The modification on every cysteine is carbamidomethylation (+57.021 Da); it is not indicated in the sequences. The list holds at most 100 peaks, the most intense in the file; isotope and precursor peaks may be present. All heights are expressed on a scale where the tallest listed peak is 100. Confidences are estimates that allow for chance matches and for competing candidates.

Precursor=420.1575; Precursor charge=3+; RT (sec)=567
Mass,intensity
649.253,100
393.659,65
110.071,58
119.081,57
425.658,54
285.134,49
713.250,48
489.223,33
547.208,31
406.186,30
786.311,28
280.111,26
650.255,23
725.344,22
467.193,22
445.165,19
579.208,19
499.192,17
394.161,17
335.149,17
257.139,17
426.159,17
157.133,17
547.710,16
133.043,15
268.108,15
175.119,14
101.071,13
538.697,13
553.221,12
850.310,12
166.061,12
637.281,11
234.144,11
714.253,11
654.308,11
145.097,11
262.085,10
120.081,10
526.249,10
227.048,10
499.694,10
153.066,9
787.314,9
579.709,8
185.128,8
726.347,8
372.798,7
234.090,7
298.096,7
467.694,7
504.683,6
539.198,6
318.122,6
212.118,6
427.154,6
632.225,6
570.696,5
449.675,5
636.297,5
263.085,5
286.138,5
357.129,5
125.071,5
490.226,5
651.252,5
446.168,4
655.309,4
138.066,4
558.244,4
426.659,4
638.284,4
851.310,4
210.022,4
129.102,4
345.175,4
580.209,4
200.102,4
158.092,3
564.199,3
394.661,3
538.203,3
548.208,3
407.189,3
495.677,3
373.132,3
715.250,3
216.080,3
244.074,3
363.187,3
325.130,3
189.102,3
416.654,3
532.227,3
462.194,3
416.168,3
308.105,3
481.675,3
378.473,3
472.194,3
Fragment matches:
- 110.071: immonium H
- 120.081: immonium F
- 133.043: immonium C(cam)
- 158.092: y1-NH3
- 175.119: y1
- 234.090: a2
- 244.074: b2-H2O
- 262.085: b2
- 318.122: y2-NH3
- 325.130: y5-CH4SO(2+)
- 335.149: y2
- 357.129: y5(2+)
- 393.659: y6-CH4SO(2+)
- 394.161: y6-CH4SO(2+) 13C
- 394.661: y6-CH4SO(2+) 13C2
- 406.186: y3
- 407.189: y3 13C
- 425.658: y6(2+)
- 426.159: y6(2+) 13C
- 426.659: y6(2+) 13C2
- 445.165: internal CFH
- 446.168: internal CFH 13C
- 467.193: y7-CH4SO(2+)
- 467.694: y7-CH4SO(2+) 13C
- 489.223: y4-CH4SO
- 490.226: y4-CH4SO 13C
- 499.192: y7(2+)
- 499.694: y7(2+) 13C
- 547.208: y8-CH4SO(2+)
- 547.710: y8-CH4SO(2+) 13C
- 548.208: y8-CH4SO(2+) 13C2
- 553.221: y4
- 570.696: y8-NH3(2+)
- 579.208: y8(2+)
- 579.709: y8(2+) 13C
- 580.209: y8(2+) 13C2
- 649.253: y5-CH4SO
- 650.255: y5-CH4SO 13C
- 713.250: y5
- 714.253: y5 13C
- 715.250: y5 13C2
- 786.311: y6-CH4SO
- 787.314: y6-CH4SO 13C
- 850.310: y6
- 851.310: y6 13C
Candidate: TCFHCM(ox)ACR
Confidence: 0.99
Mods: oxidation on M6; Precursor mass error: -0.4 ppm; Protein's organism: Homo sapiens; Precursor neutral mass: 1257.451 Da; Order not fixed by the main ion series: none

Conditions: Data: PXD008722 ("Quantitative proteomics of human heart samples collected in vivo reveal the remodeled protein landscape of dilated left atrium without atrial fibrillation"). The sample is from Homo sapiens. The protease used was trypsin. Peptides were fragmented with HCD and the spectra were recorded on Q Exactive.